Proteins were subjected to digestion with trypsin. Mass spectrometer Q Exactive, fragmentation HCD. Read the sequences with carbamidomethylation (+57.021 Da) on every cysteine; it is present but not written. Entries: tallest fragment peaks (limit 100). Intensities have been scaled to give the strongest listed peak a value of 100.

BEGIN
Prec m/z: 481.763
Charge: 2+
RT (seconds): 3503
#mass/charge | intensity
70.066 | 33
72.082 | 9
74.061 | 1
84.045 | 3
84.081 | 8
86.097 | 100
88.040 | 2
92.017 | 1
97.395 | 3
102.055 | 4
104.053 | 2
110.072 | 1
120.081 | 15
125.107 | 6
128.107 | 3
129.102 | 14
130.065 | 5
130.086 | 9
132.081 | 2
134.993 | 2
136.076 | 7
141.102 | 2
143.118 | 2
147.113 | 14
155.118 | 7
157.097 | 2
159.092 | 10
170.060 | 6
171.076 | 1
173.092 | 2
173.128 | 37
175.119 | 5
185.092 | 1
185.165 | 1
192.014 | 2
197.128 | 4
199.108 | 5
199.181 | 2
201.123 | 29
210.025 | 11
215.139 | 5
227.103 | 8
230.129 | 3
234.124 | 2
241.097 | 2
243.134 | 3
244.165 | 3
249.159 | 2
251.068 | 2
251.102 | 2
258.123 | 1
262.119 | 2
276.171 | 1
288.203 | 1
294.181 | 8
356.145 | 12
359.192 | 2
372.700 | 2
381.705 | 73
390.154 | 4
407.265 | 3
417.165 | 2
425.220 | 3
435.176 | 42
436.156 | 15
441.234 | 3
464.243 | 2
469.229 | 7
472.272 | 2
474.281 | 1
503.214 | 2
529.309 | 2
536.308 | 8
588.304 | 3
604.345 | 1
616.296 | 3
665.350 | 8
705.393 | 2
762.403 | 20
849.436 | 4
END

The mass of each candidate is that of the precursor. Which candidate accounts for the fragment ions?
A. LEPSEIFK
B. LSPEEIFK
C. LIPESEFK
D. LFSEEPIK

Result: B, LSPEEIFK. Matched b and y ions stand at 7 for A, 10 for B, 4 for C and 3 for D.

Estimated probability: 0.99
Peak labels:
m/z 147.113: y1
m/z 294.181: y2
m/z 407.265: y3
m/z 536.308: y4
m/z 665.350: y5
m/z 762.403: y6
m/z 381.705: y6²⁺
m/z 849.436: y7
m/z 425.220: y7²⁺
m/z 201.123: b2
m/z 129.102: y1-H2O
m/z 130.086: y1-NH3
m/z 276.171: y2-H2O
m/z 372.700: y6-H2O²⁺
m/z 173.128: a2
m/z 157.097: internal SP-CO
m/z 185.092: internal SP
m/z 199.108: internal PE-CO
m/z 215.139: internal EI-CO
m/z 227.103: internal PE
m/z 243.134: internal EI
m/z 356.145: internal PEE
m/z 469.229: internal PEEI
m/z 616.296: internal PEEIF
m/z 70.066: imm. P
m/z 84.045: imm. E-H2O
m/z 84.081: imm. K-NH3
m/z 86.097: imm. L/I
m/z 102.055: imm. E
m/z 120.081: imm. F